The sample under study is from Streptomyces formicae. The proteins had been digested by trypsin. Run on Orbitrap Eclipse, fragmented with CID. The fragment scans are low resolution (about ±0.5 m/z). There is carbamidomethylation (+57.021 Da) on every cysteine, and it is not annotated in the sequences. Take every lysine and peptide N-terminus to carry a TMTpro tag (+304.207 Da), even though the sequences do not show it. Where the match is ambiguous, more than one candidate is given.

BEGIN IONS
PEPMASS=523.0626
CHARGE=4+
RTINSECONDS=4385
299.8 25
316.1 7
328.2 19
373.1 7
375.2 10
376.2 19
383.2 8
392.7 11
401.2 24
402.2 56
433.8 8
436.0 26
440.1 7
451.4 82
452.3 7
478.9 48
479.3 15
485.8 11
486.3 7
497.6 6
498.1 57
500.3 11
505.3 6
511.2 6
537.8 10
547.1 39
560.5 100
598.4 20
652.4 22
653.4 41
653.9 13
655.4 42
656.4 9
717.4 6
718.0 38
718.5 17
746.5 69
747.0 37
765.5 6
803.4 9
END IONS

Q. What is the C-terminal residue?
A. K = lysine.

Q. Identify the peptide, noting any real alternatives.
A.
1. KEPGVWEGFK - very high

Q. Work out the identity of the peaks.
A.
299.8: y2²⁺
328.2: y3²⁺
392.7: y4²⁺
433.8: b2²⁺
451.4: y1
452.3: y1 M+1
485.8: y5²⁺
560.5: b5²⁺
598.4: y2
653.4: b6²⁺
655.4: y3
656.4: y3 M+1
718.0: b7²⁺
746.5: b8²⁺

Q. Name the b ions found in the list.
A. b2, b5, b6, b7 and b8.